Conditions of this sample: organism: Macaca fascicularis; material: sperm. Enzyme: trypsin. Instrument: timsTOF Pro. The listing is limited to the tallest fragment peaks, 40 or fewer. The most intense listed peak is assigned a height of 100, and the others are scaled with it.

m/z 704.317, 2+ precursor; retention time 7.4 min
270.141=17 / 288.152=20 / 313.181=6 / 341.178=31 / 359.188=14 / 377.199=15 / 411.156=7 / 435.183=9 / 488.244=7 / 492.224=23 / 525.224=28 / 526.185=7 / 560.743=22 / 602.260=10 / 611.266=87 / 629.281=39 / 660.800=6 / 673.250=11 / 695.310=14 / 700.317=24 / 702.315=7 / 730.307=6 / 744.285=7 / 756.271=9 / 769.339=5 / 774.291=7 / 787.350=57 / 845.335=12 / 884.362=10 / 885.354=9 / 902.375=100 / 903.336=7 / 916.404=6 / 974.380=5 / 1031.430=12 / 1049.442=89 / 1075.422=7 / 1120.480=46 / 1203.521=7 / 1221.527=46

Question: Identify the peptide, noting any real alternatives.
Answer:
- SVTAFDSAHDTEK 99%

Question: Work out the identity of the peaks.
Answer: b3-18 270.14; b3 288.15; b4-18 341.18; b4 359.19; y3 377.20; DSAH internal 411.16; TAFD internal 435.18; b5-18 488.24; y4 492.22; y9^2 525.22; y10^2 560.74; y11-18^2 602.26; y11^2 611.27; y5 629.28; y12^2 660.80; precursor-18^2 695.31; y6 700.32; y7-18 769.34; y7 787.35; y8-18 884.36; y8-17 885.35; y8 902.38; b9 916.40; b10 1031.43; y9 1049.44; y10 1120.48; y11-18 1203.52; y11 1221.53

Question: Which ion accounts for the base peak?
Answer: m/z 902.375 is labelled y8, which refers to the last 8 residues (DSAHDTEK), charge 1+.

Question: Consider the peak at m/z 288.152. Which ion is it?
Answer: The ion at m/z 288.152 is b3, corresponding to the first 3 residues (SVT), charge 1+.